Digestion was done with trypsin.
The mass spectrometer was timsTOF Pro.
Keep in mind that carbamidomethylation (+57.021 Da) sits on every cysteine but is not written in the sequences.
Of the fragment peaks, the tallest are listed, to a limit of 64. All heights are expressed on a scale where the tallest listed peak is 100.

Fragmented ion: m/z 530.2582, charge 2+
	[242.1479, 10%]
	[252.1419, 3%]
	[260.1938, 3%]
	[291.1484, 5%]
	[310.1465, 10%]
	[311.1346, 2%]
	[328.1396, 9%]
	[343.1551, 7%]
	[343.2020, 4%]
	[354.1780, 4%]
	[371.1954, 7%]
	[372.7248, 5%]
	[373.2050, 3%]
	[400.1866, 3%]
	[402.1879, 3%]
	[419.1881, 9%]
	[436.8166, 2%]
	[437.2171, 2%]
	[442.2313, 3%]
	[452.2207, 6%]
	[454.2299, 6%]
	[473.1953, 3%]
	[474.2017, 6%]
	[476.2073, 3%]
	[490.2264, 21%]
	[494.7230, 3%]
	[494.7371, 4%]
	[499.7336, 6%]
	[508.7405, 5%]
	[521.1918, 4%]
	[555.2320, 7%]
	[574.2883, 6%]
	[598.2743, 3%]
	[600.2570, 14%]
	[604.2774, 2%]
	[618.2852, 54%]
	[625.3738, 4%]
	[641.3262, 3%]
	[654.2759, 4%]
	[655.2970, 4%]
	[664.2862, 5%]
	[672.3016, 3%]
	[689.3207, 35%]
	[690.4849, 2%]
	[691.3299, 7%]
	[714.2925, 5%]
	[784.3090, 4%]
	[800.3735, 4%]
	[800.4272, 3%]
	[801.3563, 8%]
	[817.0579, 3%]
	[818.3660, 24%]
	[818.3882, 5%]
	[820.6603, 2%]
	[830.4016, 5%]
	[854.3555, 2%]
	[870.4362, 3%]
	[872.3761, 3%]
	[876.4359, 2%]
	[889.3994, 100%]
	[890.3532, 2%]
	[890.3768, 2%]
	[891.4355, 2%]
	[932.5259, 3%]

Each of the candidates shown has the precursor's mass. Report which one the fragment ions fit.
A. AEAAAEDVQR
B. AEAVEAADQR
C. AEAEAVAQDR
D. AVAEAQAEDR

D, that is, AVAEAQAEDR. b and y ions matched: 2 for A, 3 for B, 1 for C and 11 for D.

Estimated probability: 0.99
Identified fragments:
| m/z | ion |
|---|---|
| 242.1479 | b3 |
| 371.1954 | b4 |
| 400.1866 | internal-AEAQ |
| 419.1881 | y3 |
| 442.2313 | b5 |
| 473.1953 | y4-NH3 |
| 490.2264 | y4 |
| 494.7371 | y9++ |
| 618.2852 | y5 |
| 641.3262 | b7 |
| 672.3016 | y6-NH3 |
| 689.3207 | y6 |
| 818.3660 | y7 |
| 872.3761 | y8-NH3 |
| 889.3994 | y8 |